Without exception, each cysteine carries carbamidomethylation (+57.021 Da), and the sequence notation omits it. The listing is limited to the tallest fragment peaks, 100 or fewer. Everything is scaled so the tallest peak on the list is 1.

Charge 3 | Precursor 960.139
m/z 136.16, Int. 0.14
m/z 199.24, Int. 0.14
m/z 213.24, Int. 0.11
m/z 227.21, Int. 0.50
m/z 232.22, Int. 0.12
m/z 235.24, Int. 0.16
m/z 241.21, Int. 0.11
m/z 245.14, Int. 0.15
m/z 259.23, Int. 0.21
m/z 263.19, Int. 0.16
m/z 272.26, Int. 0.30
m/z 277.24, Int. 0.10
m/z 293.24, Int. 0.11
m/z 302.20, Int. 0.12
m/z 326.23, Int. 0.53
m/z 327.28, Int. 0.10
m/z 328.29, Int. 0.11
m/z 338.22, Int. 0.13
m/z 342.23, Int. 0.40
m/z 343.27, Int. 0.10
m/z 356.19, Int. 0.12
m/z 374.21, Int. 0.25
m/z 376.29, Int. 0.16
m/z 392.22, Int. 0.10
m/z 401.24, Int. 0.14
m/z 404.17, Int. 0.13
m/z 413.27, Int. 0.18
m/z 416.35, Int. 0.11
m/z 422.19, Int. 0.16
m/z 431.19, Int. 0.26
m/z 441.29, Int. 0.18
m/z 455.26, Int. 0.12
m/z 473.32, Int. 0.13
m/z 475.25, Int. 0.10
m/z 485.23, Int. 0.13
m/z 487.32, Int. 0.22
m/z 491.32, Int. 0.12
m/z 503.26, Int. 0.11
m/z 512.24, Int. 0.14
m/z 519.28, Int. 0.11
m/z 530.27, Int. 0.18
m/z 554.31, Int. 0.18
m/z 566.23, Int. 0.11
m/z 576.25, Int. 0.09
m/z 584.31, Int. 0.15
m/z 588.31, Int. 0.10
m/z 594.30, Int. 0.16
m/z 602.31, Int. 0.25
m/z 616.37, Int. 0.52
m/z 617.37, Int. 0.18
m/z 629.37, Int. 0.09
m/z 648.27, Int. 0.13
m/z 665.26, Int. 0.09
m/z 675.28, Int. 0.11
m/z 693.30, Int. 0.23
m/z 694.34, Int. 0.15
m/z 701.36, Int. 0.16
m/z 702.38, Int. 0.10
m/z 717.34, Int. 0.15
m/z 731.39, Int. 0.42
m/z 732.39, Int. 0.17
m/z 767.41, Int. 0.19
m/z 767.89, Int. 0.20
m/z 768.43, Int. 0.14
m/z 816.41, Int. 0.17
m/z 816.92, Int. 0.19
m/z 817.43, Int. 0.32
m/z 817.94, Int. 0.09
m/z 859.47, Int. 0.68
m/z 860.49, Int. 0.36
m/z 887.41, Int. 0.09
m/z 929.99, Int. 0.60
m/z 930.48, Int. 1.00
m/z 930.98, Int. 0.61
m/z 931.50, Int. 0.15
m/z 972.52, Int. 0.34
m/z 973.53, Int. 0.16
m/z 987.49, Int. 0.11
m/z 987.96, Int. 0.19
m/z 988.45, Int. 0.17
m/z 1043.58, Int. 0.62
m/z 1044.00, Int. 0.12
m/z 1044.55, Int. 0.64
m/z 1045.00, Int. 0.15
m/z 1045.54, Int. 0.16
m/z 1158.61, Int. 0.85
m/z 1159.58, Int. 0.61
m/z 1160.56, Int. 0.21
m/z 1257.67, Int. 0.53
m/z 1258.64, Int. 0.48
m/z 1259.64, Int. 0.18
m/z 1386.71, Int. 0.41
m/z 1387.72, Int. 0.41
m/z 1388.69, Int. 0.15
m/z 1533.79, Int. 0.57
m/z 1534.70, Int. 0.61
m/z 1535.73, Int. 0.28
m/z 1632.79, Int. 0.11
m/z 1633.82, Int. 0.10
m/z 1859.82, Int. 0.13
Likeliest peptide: VGDEEYVLDPEVFEVDAIKDEAALGR
How sure: 0.99
Could also be: none
Monoisotopic mass: 2877.3920 Da; Matched intensity: 51%; Bond coverage: 21 of 25; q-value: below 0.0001; From protein: Hemolysin-type calcium-binding region (Tery_3467, Q10YW6); Position in protein: 740-765; Measured neutral mass: 2877.395 Da; Residues whose order the peaks leave open: V1-D3, A23-L24, G25-R26
Fragment assignments:
- Y immonium, 136.16
- y2, 232.22
- b3, 272.26
- b4, 401.24
- y4, 416.35
- y5, 487.32
- b5-H2O or y14+++, 512.24
- b5, 530.27
- y16+++, 588.31
- y6, 616.37
- y6 M+1, 617.37
- y12++, 629.37
- a6, 665.26
- b6-H2O, 675.28
- b6, 693.30
- y7, 731.39
- y7 M+1, 732.39
- y14++, 767.89
- y15++, 817.43
- y8, 859.47
- y8 M+1, 860.49
- b8-H2O, 887.41
- y17++, 930.48
- y9, 972.52
- y9 M+1, 973.53
- y18++, 987.96
- y10, 1043.58
- y19++, 1044.00
- y11, 1158.61
- y11 M+1, 1159.58
- y12, 1257.67
- y12 M+1, 1258.64
- y13, 1386.71
- y13 M+1, 1387.72
- y14, 1533.79
- y14 M+1, 1534.70
- y15, 1632.79
- y15 M+1, 1633.82

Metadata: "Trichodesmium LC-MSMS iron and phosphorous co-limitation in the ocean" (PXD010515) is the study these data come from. Material from Trichodesmium erythraeum IMS101 was analysed. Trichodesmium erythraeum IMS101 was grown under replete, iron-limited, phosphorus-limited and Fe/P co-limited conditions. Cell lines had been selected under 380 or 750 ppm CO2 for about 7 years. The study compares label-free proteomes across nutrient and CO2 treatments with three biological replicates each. Sample details: strain: IMS101. The peptides result from digestion with trypsin. Mass spectrometer used: Orbitrap Fusion. Fragment masses are of low resolution, good to about 0.5 m/z.